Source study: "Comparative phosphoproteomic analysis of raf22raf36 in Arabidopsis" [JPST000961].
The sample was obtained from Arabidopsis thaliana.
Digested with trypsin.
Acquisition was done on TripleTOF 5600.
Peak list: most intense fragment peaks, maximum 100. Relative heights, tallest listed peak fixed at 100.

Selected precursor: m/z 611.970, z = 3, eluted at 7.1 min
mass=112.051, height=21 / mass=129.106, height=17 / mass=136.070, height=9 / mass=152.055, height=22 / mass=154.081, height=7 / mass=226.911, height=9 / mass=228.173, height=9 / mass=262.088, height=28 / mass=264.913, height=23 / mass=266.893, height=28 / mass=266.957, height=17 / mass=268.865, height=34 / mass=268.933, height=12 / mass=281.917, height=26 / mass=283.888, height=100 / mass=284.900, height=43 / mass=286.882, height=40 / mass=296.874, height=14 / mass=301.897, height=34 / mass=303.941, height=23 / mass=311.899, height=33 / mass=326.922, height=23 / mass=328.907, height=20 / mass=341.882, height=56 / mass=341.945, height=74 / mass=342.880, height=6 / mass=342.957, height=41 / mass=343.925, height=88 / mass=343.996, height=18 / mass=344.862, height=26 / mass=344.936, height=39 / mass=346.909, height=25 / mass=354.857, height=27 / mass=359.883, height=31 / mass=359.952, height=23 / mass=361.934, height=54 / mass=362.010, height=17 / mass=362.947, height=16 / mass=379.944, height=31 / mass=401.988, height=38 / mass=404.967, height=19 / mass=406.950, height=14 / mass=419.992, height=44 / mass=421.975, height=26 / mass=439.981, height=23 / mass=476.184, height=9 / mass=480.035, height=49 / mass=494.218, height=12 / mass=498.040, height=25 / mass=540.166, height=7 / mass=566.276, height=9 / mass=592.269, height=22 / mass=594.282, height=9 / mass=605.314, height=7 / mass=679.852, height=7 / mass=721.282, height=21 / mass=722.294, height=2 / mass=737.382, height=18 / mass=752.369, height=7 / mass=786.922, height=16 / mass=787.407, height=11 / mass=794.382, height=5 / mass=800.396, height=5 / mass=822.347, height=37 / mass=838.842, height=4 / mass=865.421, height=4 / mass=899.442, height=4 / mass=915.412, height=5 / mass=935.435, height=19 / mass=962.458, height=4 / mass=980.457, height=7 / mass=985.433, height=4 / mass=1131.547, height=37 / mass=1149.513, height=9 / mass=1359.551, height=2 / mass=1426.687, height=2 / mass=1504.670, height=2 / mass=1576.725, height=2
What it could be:
#1 NM(ox)VDVKPVITEESNDK 90%
Modifications: oxidation on M2
Bonds covered: 7 of 15
Order taken from the database: N1-M2, V5-K6, T10-K16
Annotation:
| m/z | ion |
|---|---|
| 262.088 | b2+ |
| 476.184 | b4+ |
| 566.276 | y10++ |
| 679.852 | y12++ |
| 737.382 | y13++ |
| 786.922 | y14++ |
| 800.396 | b7+ |
| 822.347 | y7+ |
| 935.435 | y8+ |
| 1131.547 | y10+ |